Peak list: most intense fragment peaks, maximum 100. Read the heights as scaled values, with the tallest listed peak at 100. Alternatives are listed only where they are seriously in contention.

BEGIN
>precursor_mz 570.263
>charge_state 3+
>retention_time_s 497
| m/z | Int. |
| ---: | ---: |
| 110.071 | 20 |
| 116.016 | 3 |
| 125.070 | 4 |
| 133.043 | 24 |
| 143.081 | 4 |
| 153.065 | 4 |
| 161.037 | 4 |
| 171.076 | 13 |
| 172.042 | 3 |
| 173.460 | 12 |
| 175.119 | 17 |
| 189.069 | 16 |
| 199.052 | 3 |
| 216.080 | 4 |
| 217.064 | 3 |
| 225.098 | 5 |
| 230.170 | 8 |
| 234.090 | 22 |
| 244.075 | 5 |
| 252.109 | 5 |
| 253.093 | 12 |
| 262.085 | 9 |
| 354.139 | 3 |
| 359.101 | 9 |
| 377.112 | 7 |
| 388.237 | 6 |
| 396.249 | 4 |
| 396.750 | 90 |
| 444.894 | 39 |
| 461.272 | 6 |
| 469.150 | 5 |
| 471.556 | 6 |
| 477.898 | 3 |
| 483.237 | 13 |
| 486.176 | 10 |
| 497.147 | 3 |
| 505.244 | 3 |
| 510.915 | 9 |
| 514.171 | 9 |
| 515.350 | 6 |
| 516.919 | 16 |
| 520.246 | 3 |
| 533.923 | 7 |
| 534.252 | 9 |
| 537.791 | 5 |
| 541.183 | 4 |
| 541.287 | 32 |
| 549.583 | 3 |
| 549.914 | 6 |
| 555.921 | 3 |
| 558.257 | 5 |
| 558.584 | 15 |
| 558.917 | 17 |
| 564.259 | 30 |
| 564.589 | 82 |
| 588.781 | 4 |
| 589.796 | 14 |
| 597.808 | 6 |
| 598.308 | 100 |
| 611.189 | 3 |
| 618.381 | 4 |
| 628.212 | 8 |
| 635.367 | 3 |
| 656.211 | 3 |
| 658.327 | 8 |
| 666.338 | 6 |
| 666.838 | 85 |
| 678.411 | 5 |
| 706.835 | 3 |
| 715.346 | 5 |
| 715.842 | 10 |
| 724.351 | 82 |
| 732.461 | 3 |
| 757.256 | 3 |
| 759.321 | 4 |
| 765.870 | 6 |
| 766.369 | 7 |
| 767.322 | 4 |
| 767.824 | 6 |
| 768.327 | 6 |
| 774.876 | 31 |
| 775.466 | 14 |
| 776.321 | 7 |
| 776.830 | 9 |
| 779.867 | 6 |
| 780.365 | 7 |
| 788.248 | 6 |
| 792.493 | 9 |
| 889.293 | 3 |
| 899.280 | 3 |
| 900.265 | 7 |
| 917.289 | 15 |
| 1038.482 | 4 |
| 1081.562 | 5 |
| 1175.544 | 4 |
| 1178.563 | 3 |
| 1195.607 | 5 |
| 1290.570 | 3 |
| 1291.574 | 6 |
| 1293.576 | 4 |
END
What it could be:
* C(cam)TDHNC(cam)EPYK(tmt)R - 0.99
Modifications: carbamidomethylation on C1, carbamidomethylation on C6 and a TMT 6/10/11-plex tag on K10; Theoretical neutral mass: 1707.7660 Da; Intensity explained: 77%; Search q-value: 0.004; Source protein: Zona pellucida-binding protein 1 (ZPBP, Q9BS86); Taxon: Homo sapiens; Observed mass: 1707.767 Da; Order not shown by the fragments: P8-K10
Fragment ions:
- 175.119: y1
- 792.493: y4
- 396.750: y4^2
- 461.272: y5^2
- 1081.562: y6
- 541.287: y6^2
- 1195.607: y7
- 598.308: y7^2
- 666.838: y8^2
- 444.894: y8^3
- 724.351: y9^2
- 483.237: y9^3
- 774.876: y10^2
- 516.919: y10^3
- 262.085: b2
- 377.112: b3
- 514.171: b4
- 628.212: b5
- 788.248: b6
- 917.289: b7
- 515.350: y2-NH3
- 678.411: y3-NH3
- 775.466: y4-NH3
- 388.237: y4-NH3^2
- 589.796: y7-NH3^2
- 658.327: y8-NH3^2
- 715.346: y9-H2O^2
- 715.842: y9-NH3^2
- 765.870: y10-H2O^2
- 244.075: b2-H2O
- 359.101: b3-H2O
- 611.189: b5-NH3
- 899.280: b7-H2O
- 900.265: b7-NH3
- 759.321: b10-NH3^2
- 133.043: a1
- 234.090: a2
- 486.176: a4
- 889.293: a7
- 564.259: precursor-H2O^3
- 564.589: precursor-NH3^3
- 225.098: int DH-CO
- 252.109: int HN
- 253.093: int DH
- 354.139: int TDH
- 541.183: int HNC(cam)E
- 618.381: int PYK(tmt)
- 110.071: immonium H
- 230.170: whole tag
- 766.369: y10-H2O^2 M+1

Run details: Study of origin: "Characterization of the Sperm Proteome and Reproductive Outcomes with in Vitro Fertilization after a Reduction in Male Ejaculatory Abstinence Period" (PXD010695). Sample: Homo sapiens. Recorded for this sample: material: sperm from semen; clinical group: normal. The proteins had been digested by trypsin. The measurements used Orbitrap Fusion as the mass spectrometer and HCD for fragmentation.